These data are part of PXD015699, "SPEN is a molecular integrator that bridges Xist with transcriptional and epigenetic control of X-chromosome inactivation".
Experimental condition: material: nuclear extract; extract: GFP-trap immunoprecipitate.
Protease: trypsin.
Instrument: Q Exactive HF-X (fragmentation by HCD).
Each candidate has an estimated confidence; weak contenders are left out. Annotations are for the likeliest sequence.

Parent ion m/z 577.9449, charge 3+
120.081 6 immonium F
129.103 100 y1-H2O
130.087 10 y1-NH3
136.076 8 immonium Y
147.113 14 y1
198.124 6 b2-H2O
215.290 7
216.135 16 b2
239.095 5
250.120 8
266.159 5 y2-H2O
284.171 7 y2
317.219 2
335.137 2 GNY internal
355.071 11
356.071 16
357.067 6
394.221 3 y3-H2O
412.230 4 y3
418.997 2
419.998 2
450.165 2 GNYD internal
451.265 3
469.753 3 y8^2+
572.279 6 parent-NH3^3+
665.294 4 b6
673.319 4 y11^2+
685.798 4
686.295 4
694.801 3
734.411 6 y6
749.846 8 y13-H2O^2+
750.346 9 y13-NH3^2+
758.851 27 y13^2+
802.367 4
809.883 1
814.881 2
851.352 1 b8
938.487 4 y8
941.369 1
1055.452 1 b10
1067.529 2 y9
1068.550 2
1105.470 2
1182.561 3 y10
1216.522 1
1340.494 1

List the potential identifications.
SKGNYDEGFGHKQHK
Match confidence: 99%